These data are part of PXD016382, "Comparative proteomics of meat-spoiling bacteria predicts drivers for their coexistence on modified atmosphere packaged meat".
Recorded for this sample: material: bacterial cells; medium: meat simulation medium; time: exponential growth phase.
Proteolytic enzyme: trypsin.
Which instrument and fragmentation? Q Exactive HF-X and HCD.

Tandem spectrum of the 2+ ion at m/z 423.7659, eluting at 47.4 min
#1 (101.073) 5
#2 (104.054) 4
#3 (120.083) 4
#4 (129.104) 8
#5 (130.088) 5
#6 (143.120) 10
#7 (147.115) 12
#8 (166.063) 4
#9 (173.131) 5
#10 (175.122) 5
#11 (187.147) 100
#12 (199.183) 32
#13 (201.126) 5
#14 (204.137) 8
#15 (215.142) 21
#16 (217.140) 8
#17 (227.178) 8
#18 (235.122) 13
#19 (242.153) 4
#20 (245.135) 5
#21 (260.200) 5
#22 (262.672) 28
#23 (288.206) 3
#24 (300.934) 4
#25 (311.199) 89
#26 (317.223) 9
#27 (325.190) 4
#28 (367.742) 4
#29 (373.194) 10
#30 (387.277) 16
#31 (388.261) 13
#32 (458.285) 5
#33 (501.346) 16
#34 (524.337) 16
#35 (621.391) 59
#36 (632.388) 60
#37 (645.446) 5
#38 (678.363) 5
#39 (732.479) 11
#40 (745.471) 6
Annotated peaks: {"147.115": "y1 +K", "260.200": "y2 +I", "317.223": "y3 +G", "388.261": "y4 +A", "501.346": "y5 +L", "632.388": "y6 +M", "745.471": "y7 +L", "215.142": "b2 +TL", "129.104": "y1-H2O", "130.088": "y1-NH3", "187.147": "a2", "242.153": "int(LAG)", "373.194": "int(MLAG)", "104.054": "Imm-M"}
Assignment: TLMLAGIK
Conf.: 99%
PTMs: none | Molecular formula: C38H71N9O10S | Calculated mass: 845.5045 Da | Precursor mass error: +15.1 ppm | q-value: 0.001 | Neutral mass: 845.517 Da